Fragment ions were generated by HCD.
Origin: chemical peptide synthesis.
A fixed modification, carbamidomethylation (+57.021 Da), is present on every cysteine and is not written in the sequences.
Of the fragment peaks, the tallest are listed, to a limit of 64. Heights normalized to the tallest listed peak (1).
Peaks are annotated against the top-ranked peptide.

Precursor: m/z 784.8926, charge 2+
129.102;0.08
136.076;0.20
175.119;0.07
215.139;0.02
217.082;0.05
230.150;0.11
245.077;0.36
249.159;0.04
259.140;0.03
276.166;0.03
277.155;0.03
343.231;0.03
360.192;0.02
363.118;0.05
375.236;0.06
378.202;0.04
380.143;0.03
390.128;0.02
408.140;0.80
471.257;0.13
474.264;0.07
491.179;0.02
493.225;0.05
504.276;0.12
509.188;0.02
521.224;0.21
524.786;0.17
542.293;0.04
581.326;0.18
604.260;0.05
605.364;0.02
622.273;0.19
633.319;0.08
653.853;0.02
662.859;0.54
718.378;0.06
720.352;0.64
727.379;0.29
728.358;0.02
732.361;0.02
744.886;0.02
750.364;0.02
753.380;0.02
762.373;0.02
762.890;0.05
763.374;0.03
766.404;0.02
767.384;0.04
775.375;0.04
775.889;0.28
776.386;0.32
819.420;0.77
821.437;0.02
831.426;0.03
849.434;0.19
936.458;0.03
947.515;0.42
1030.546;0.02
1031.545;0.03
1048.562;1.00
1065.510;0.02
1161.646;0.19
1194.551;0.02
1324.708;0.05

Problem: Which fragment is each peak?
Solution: {"immonium Y": 136.08, "y1+": 175.12, "int IT": 215.14, "a2+": 217.08, "int TK": 230.15, "b2+": 245.08, "int YI-CO": 249.16, "y2-NH3+": 259.14, "y2+": 276.17, "int YI": 277.16, "int ITK": 343.23, "int YIT-H2O": 360.19, "y3+": 375.24, "int YIT": 378.20, "a3+": 380.14, "b3-H2O+": 390.13, "b3+": 408.14, "y8++": 474.26, "y4+": 504.28, "b4+": 521.22, "y9++": 524.79, "y10++": 581.33, "b5-H2O+": 604.26, "b5+": 622.27, "y5+": 633.32, "y11-H2O++": 653.85, "y11++": 662.86, "y12-H2O++": 718.38, "y6+": 720.35, "y12++": 727.38, "b6-H2O+": 732.36, "b6+": 750.36, "precursor-H2O++": 775.89, "precursor-NH3++": 776.39, "y7+": 819.42, "a7+": 821.44, "b7-H2O+": 831.43, "b7+": 849.43, "b8+": 936.46, "y8+": 947.52, "y9-H2O+": 1030.55, "y9-NH3+": 1031.55, "y9+": 1048.56, "b9+": 1065.51, "y10+": 1161.65, "b10+": 1194.55, "y11+": 1324.71}

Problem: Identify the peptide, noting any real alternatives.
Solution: DEYITKVSEEVTR
Posterior probability: 0.99

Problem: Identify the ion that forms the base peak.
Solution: The peak at m/z 1048.562 belongs to y9+, i.e. the last 9 residues (TKVSEEVTR), charge 1+.

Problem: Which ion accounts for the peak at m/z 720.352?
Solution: At m/z 720.352: y6+, corresponding to the last 6 residues (SEEVTR), charge 1+.

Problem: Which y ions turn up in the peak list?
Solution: y1, y2, y3, y4, y5, y6, y7, y8, y9, y10, y11 and y12.

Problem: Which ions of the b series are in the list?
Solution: b2, b3, b4, b5, b6, b7, b8, b9 and b10.